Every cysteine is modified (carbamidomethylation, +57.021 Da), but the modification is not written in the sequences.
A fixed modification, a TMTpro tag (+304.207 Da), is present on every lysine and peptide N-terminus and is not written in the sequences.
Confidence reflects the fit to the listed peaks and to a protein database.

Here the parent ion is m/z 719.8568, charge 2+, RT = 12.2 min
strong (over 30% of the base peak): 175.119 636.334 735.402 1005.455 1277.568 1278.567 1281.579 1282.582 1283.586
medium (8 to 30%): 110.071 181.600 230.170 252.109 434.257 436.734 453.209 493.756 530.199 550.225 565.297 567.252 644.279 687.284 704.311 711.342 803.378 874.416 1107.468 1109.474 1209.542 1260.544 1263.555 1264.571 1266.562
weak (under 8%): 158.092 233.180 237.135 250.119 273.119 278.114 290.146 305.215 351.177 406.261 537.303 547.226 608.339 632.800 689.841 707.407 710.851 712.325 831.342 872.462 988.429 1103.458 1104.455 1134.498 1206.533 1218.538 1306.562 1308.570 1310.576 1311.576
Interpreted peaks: 175.119 is y(1) +R, 290.146 is y(2) +D, 453.209 is y(3) +Y, 567.252 is y(4) +N, 704.311 is y(5) +H, 803.378 is y(6) +V, 874.416 is y(7) +A, 1005.455 is y(8) +M, 434.257 is b(1) +E, 565.297 is b(2) +M, 636.334 is b(3) +A, 735.402 is b(4) +V, 872.462 is b(5) +H, 436.734 is b(5)^2+, 493.756 is b(6)^2+ +N, 632.800 is b(8)^2+ +YD, 158.092 is y(1)-NH3, 273.119 is y(2)-NH3, 550.225 is y(4)-NH3, 687.284 is y(5)-NH3, 988.429 is y(8)-NH3, 406.261 is a(1), 537.303 is a(2), 608.339 is a(3), 707.407 is a(4), 710.851 is prec-H2O^2+, 711.342 is prec-NH3^2+, 237.135 is int VH, 250.119 is int NY-CO, 252.109 is int HN, 278.114 is int NY, 351.177 is int VHN, 530.199 is int HNYD, 110.071 is imm(H), 305.215 is tag ion
Peptide: EMAVHNYDR
Confidence in the match: very high
Mods: only the fixed ones; Chemical formula: C55[13C]7H96N16[15N]2O19S; Theoretical neutral mass: 1437.6995 Da; Matched intensity: 47%; Observed mass: 1437.699 Da

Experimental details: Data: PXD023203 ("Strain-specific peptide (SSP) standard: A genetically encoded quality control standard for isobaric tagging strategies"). Species of origin: Mus musculus. Proteins were subjected to digestion with trypsin. Run on Orbitrap Eclipse, fragmented with HCD.